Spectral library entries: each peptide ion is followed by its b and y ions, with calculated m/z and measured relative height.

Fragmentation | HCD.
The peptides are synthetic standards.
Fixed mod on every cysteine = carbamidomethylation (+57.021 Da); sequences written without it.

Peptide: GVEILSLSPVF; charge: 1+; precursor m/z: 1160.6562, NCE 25
157.097 1 b2
265.155 1 y2
286.140 2 b3
362.207 13 y3
399.224 8 b4
449.239 15 y4
512.308 12 b5
562.324 7 y5
599.340 21 b6
649.356 12 y6
712.424 29 b7
762.440 9 y7
799.456 100 b8
875.524 3 y8
896.509 2 b9
995.577 16 b10
1004.566 2 y9

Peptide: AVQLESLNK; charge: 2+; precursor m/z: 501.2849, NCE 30
147.113 68 y1
171.113 81 b2
261.156 28 y2
299.171 76 b3
374.240 11 y3
412.255 9 b4
416.232 13 y7^2
461.272 36 y4
465.766 9 y8^2
590.314 43 y5
703.398 100 y6
831.457 88 y7

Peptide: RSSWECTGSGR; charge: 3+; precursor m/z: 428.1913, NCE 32
175.119 31 y1
232.140 10 y2
239.124 3 y5^2
244.140 6 b2
259.130 11 b4^2
319.172 20 y3
323.651 3 b5^2
331.172 33 b3
376.194 92 y4
477.242 81 y5
517.252 100 b4
637.272 47 y6
646.294 67 b5
766.315 5 y7
806.325 7 b6